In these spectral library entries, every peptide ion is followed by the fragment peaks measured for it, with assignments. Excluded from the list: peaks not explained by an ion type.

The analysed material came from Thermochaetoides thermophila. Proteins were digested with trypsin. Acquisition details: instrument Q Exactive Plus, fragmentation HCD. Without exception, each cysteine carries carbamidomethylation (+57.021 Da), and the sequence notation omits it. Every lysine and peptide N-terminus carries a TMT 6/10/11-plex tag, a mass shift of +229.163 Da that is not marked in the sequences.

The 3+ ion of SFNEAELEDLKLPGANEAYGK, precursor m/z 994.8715
mz:230.17, rel:57, ann:whole tag
mz:317.20, rel:12, ann:b1
mz:376.27, rel:9, ann:y1
mz:433.30, rel:22, ann:y2
mz:464.27, rel:6, ann:b2
mz:471.35, rel:5, ann:int. LK
mz:568.30, rel:9, ann:y9 2+
mz:578.31, rel:7, ann:b3
mz:596.36, rel:20, ann:y3
mz:667.40, rel:18, ann:y4
mz:679.36, rel:6, ann:a4
mz:707.35, rel:19, ann:b4
mz:778.39, rel:11, ann:b5
mz:796.44, rel:9, ann:y5
mz:803.47, rel:9, ann:y11 2+
mz:860.01, rel:44, ann:y12 2+
mz:867.97, rel:72, ann:b11 2+
mz:879.44, rel:4, ann:a6
mz:907.43, rel:24, ann:b6
mz:917.53, rel:8, ann:y13 2+
mz:924.51, rel:59, ann:b12 2+
mz:982.05, rel:4, ann:y14 2+
mz:988.86, rel:6, ann:prec-H2O 3+
mz:989.20, rel:29, ann:prec-NH3 3+
mz:1001.55, rel:5, ann:b14 2+
mz:1020.51, rel:10, ann:b7
mz:1037.06, rel:4, ann:b15 2+
mz:1037.57, rel:8, ann:b15 2+ isotope
mz:1038.55, rel:12, ann:y8
mz:1118.57, rel:4, ann:y9-NH3
mz:1135.59, rel:100, ann:y9
mz:1149.56, rel:9, ann:b8
mz:1158.61, rel:7, ann:b17 2+
mz:1159.11, rel:11, ann:b17 2+ isotope
mz:1194.13, rel:6, ann:b18 2+
mz:1248.68, rel:16, ann:y10
mz:1264.59, rel:33, ann:b9
P(correct): 0.99

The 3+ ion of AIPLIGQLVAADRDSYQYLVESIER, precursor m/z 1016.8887
mz:136.07, rel:5, ann:imm. Y
mz:175.12, rel:22, ann:y1
mz:211.14, rel:5, ann:int. IP
mz:230.17, rel:18, ann:whole tag
mz:273.21, rel:8, ann:a1
mz:301.21, rel:49, ann:b1
mz:386.30, rel:15, ann:a2
mz:414.29, rel:62, ann:b2
mz:504.28, rel:15, ann:y4
mz:624.43, rel:12, ann:b4
mz:633.32, rel:4, ann:y5
mz:737.51, rel:9, ann:b5
mz:794.53, rel:4, ann:b6
mz:829.41, rel:22, ann:y13 2+
mz:831.99, rel:11, ann:b14 2+
mz:922.59, rel:8, ann:b7
mz:1008.53, rel:4, ann:y8
mz:1010.88, rel:5, ann:prec-H2O 3+
mz:1011.22, rel:13, ann:prec-NH3 3+
mz:1021.07, rel:12, ann:b17 2+
mz:1102.59, rel:7, ann:b18 2+
mz:1156.58, rel:15, ann:y20 2+
mz:1159.14, rel:5, ann:b19 2+
mz:1159.64, rel:11, ann:b19 2+ isotope
mz:1208.67, rel:5, ann:b20 2+
mz:1213.12, rel:6, ann:y21 2+
mz:1269.66, rel:4, ann:y22 2+
mz:1273.19, rel:7, ann:b21 2+
mz:1309.68, rel:7, ann:y23-NH3 2+
mz:1316.70, rel:4, ann:b22 2+
mz:1318.19, rel:100, ann:y23 2+
mz:1374.73, rel:14, ann:y24 2+
mz:1375.23, rel:27, ann:y24 2+ isotope
mz:1386.69, rel:10, ann:y11
mz:1391.84, rel:4, ann:b12
mz:1437.76, rel:8, ann:b24 2+
mz:1501.71, rel:5, ann:y12
P(correct): 0.99

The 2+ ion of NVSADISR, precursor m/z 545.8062
mz:112.09, rel:3, ann:imm. R-NH3
mz:158.09, rel:6, ann:y1-NH3
mz:175.12, rel:26, ann:y1
mz:201.12, rel:2, ann:int. IS
mz:230.17, rel:16, ann:whole tag
mz:245.12, rel:12, ann:y2-NH3
mz:262.15, rel:3, ann:y2
mz:274.10, rel:2, ann:int. SAD
mz:316.22, rel:3, ann:a1
mz:344.21, rel:16, ann:b1
mz:357.22, rel:3, ann:y3-H2O
mz:358.21, rel:2, ann:y3-NH3
mz:375.24, rel:66, ann:y3
mz:415.29, rel:5, ann:a2
mz:443.28, rel:11, ann:b2
mz:473.23, rel:1, ann:y4-NH3
mz:490.26, rel:2, ann:y4
mz:530.32, rel:8, ann:b3
mz:536.80, rel:18, ann:prec-H2O 2+
mz:561.30, rel:2, ann:y5
mz:601.35, rel:8, ann:b4
mz:648.33, rel:12, ann:y6
mz:699.35, rel:2, ann:b5-NH3
mz:716.38, rel:100, ann:b5
mz:747.40, rel:10, ann:y7
mz:801.47, rel:1, ann:a6
mz:829.46, rel:14, ann:b6
mz:898.49, rel:2, ann:b7-H2O
mz:916.50, rel:9, ann:b7
P(correct): 0.99

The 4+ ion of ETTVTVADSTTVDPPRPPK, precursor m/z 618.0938
mz:173.13, rel:4, ann:int. TV-CO
mz:183.11, rel:1, ann:int. TV-H2O
mz:201.12, rel:3, ann:int. TV
mz:230.17, rel:1, ann:whole tag
mz:286.14, rel:2, ann:int. VAD
mz:351.21, rel:2, ann:int. PPR
mz:359.21, rel:2, ann:b1
mz:363.74, rel:1, ann:y4 2+
mz:376.27, rel:2, ann:y1
mz:387.19, rel:1, ann:int. TVAD
mz:412.27, rel:1, ann:y5 2+
mz:452.28, rel:4, ann:y6-NH3 2+
mz:460.26, rel:1, ann:b2
mz:460.80, rel:100, ann:y6 2+
mz:518.31, rel:3, ann:y7 2+
mz:543.30, rel:3, ann:b3-H2O
mz:561.31, rel:14, ann:b3
mz:567.84, rel:4, ann:y8 2+
mz:570.38, rel:5, ann:y3
mz:632.38, rel:2, ann:a4
mz:642.36, rel:2, ann:b4-H2O
mz:660.38, rel:17, ann:b4
mz:668.89, rel:8, ann:y10 2+
mz:712.41, rel:10, ann:y11 2+
mz:743.41, rel:25, ann:b5-H2O
mz:760.92, rel:2, ann:y12-H2O 2+
mz:761.42, rel:27, ann:b5
mz:769.92, rel:13, ann:y12 2+
mz:796.43, rel:3, ann:y13-H2O 2+
mz:805.44, rel:11, ann:y13 2+
mz:842.48, rel:3, ann:b6-H2O
mz:854.97, rel:1, ann:y14 2+
mz:860.49, rel:6, ann:b6
mz:903.56, rel:1, ann:y6-NH3
mz:920.59, rel:6, ann:y6
mz:931.53, rel:3, ann:b7
mz:1035.61, rel:2, ann:y7
mz:1046.55, rel:3, ann:b8
P(correct): 0.99

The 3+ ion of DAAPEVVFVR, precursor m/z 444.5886
mz:120.08, rel:8, ann:imm. F
mz:158.09, rel:3, ann:y1-NH3
mz:171.15, rel:5, ann:int. VV-CO
mz:175.12, rel:18, ann:y1
mz:199.11, rel:7, ann:int. PE-CO
mz:199.14, rel:2, ann:int. VV
mz:219.15, rel:11, ann:int. VF-CO
mz:227.10, rel:12, ann:int. PE
mz:230.17, rel:9, ann:whole tag
mz:247.14, rel:8, ann:int. VF
mz:257.16, rel:9, ann:y2-NH3
mz:274.19, rel:8, ann:y2
mz:326.17, rel:3, ann:int. PEV
mz:345.20, rel:14, ann:b1
mz:388.24, rel:11, ann:a2
mz:404.23, rel:6, ann:y3-NH3
mz:416.23, rel:43, ann:b2
mz:421.25, rel:38, ann:y3
mz:423.25, rel:2, ann:y7 2+
mz:459.28, rel:16, ann:a3
mz:487.27, rel:100, ann:b3
mz:520.32, rel:47, ann:y4
mz:584.32, rel:3, ann:b4
mz:619.39, rel:36, ann:y5
mz:713.37, rel:54, ann:b5
mz:730.42, rel:11, ann:y6-H2O
mz:748.43, rel:19, ann:y6
mz:784.44, rel:3, ann:a6
mz:812.43, rel:9, ann:b6
mz:845.48, rel:4, ann:y7
P(correct): 0.99